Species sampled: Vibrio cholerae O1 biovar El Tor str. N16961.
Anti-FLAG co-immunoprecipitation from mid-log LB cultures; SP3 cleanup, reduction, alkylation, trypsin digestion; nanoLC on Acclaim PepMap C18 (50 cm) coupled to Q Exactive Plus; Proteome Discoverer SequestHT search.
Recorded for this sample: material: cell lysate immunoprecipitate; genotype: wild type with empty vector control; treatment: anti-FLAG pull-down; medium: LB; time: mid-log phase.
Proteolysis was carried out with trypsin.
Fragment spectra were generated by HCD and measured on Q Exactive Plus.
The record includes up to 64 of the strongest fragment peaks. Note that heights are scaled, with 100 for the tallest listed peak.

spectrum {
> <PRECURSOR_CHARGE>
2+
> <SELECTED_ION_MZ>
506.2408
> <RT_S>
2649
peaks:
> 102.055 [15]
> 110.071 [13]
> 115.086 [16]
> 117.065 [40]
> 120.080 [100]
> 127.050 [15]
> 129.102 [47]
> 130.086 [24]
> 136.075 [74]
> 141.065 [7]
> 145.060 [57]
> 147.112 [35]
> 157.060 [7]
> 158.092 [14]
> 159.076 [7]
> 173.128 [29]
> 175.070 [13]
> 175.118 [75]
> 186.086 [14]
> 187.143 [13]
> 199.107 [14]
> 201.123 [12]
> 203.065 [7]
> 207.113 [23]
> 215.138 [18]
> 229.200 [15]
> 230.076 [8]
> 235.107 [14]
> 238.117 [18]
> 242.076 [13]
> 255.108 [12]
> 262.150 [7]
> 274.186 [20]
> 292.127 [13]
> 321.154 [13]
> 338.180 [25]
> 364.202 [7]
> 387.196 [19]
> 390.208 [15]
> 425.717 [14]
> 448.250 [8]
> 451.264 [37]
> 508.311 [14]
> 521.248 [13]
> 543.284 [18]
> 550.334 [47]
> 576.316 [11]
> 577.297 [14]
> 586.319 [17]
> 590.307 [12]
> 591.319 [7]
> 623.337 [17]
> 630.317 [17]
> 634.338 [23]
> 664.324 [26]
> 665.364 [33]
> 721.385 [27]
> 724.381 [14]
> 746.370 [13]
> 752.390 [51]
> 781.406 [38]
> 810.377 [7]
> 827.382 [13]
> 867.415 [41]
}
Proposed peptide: GSDSDVIYR
Match probability: 0.99
Modifications: none
Chemical formula: C42H66N12O17
Theoretical neutral mass: 1010.4669 Da
Explained intensity: 38%
Protein match: Maltose/maltodextrin import ATP-binding protein MalK (malK, Q9KL04)
Protein positions: 320-328
Taxon: Vibrio cholerae
Order taken from the database: G1-S2
Interpreted peaks: a2 at 117.065, b2-H2O at 127.050, Imm-Y at 136.075, b2 at 145.060, y1-NH3 at 158.092, y1 at 175.118, b3-H2O at 242.076, y2-NH3 at 321.154, y2 at 338.180, y3 at 451.264, y4 at 550.334, y5 at 665.364, y6 at 752.390, y7 at 867.415